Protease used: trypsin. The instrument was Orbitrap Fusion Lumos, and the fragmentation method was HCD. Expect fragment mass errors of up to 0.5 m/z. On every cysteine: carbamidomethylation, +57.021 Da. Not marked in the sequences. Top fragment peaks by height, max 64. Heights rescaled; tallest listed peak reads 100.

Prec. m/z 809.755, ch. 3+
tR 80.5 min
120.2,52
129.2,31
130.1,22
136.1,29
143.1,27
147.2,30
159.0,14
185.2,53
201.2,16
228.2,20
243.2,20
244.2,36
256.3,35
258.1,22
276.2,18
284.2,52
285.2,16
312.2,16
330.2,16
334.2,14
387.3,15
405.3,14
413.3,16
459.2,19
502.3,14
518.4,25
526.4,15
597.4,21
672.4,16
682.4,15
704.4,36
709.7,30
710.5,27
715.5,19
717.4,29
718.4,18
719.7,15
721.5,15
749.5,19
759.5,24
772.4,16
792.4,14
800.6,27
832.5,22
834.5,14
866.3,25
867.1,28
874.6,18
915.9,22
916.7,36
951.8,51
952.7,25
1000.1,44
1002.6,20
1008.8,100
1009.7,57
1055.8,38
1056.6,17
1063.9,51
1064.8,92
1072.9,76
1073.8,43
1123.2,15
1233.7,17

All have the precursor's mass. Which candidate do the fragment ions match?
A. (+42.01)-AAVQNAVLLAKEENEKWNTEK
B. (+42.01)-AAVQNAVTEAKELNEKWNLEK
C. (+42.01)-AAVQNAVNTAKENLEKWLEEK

(+42.01)-AAVQNAVNTAKENLEKWLEEK, option C.

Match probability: 99%
Matched peaks: 129.2 = y1-H2O, 147.2 = y1, 159.0 = immonium W, 185.2 = b2, 256.3 = a3, 276.2 = y2, 284.2 = b3, 387.3 = y3-H2O, 405.3 = y3, 518.4 = y4, 526.4 = b5, 597.4 = b6, 704.4 = y5, 772.4 = y20³⁺, 792.4 = b8-H2O, 800.6 = y13-H2O²⁺, 832.5 = y6, 866.3 = y14²⁺, 915.9 = y15²⁺, 951.8 = y16²⁺, 1008.8 = y17²⁺, 1072.9 = y18²⁺